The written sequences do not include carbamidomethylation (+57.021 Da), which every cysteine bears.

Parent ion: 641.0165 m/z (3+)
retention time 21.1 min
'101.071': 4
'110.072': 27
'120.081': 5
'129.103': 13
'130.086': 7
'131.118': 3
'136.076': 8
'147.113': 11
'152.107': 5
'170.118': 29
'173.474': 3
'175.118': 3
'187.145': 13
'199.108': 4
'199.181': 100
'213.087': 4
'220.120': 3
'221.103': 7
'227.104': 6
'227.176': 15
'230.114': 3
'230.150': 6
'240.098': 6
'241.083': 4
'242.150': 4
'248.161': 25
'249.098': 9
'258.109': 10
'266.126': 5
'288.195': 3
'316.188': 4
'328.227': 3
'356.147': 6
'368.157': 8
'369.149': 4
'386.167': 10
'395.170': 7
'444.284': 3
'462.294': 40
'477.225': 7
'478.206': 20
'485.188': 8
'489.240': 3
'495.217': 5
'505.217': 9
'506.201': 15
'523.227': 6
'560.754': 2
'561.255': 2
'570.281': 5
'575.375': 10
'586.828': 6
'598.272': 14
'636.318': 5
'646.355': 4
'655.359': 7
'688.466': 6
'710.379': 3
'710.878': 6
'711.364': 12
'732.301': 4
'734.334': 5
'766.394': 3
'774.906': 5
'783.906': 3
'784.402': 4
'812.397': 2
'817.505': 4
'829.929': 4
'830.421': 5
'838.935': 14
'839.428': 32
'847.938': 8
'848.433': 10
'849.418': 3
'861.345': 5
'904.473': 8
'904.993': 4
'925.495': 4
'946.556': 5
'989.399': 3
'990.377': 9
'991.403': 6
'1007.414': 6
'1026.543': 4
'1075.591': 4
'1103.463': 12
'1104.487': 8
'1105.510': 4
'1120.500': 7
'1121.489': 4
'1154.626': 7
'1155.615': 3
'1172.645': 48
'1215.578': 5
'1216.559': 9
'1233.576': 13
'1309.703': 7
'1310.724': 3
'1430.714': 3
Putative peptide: LIQEQHPEEELIK(hib)TK
Match probability: 90%
Mods: hydroxyisobutyrylation on K13
Formula: C85H141N21O29
Calculated mass: 1920.0204 Da
Error: +3.8 ppm
Protein: Spectrin alpha chain, non-erythrocytic 1 (Sptan1, P16546)
Location: 215-229
Observed mass: 1920.028 Da
Residues whose order the peaks leave open: E4-Q5
Explained peaks:
101.071 → imm Q
110.072 → imm H
129.103 → y(1)-18
130.086 → y(1)-17
147.113 → y(1)
199.108 → int(PE-28)
199.181 → a(2)
227.104 → int(PE)
227.176 → b(2)
230.114 → int(QE-28)
230.150 → y(2)-18
240.098 → int(QE-18)
242.150 → int(IQ)
248.161 → y(2)
258.109 → int(QE)
266.126 → int(QH)
288.195 → y(4)^2+
316.188 → int(K(hib)T)
328.227 → int(IK(hib))
356.147 → int(PEE)
368.157 → int(QEQ-18)
386.167 → int(QEQ)
395.170 → int(EQH)
444.284 → y(3)-18
462.294 → y(3)
485.188 → int(PEEE)
523.227 → int(QEQH)
575.375 → y(4)
586.828 → y(9)^2+
598.272 → int(PEEEL)
646.355 → y(10)-18^2+
655.359 → y(10)^2+
688.466 → y(5)
710.379 → y(11)-18^2+
710.878 → y(11)-17^2+
774.906 → y(12)-18^2+
783.906 → y(12)^2+
784.402 → y(12)^2+ isotope
817.505 → y(6)
838.935 → y(13)-18^2+
839.428 → y(13)-17^2+
847.938 → y(13)^2+
848.433 → y(13)^2+ isotope
904.473 → y(14)^2+
946.556 → y(7)
1075.591 → y(8)
1154.626 → y(9)-18
1155.615 → y(9)-17
1172.645 → y(9)
1215.578 → b(10)-18
1216.559 → b(10)-17
1233.576 → b(10)
1309.703 → y(10)

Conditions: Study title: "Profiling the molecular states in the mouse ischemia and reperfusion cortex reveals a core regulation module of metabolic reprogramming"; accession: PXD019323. The specimen is from Mus musculus. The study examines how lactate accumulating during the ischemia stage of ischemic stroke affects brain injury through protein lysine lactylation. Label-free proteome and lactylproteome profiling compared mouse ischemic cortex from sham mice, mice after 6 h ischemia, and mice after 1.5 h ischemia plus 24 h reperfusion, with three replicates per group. Digestion: trypsin. Instrument: Q Exactive Plus (fragmentation by HCD).